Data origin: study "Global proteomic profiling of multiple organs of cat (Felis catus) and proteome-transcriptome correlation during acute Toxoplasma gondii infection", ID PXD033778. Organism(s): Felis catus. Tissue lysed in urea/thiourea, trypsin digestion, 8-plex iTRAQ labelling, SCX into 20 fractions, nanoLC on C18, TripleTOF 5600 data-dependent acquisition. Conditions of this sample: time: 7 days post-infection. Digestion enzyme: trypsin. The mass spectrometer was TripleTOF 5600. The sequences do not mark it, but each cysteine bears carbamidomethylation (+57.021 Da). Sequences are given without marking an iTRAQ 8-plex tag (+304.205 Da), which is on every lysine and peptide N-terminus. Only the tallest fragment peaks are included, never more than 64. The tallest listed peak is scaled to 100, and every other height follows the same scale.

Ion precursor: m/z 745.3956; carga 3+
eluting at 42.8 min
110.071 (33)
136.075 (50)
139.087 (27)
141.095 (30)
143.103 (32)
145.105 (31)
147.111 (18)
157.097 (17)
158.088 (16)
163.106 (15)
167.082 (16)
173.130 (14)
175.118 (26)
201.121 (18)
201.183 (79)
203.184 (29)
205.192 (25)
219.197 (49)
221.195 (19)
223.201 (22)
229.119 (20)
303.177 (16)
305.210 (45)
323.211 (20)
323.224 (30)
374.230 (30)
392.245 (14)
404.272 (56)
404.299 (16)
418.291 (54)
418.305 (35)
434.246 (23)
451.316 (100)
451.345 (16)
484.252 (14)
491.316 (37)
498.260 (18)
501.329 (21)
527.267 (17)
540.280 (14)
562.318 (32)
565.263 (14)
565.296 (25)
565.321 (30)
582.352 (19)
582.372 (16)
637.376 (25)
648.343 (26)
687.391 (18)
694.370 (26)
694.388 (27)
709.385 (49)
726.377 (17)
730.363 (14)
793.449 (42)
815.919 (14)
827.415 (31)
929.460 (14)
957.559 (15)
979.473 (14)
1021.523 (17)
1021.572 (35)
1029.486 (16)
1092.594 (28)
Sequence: IM(+15.99)EVIDAITTTAQSHQR, probability 0.99
Modified residues: oxidation on M2; Formula: C87[13C]7H160N27[15N]O32S; Precursor error: -1.3 ppm; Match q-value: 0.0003; Species: Felis catus; Neutral mass: 2233.165 Da
Assigned peaks: 110.071 imm(H) | 175.118 y1+ | 303.177 y2+ | 305.210 cleaved tag | 418.291 b1+ | 527.267 y4+ | 565.321 b2+ | 694.370 b3+ | 726.377 y6+ | 793.449 b4+ | 827.415 y7+ | 957.559 b6-CH4SO+ | 1021.523 b16-H2O++ | 1021.572 b6+ | 1092.594 b7+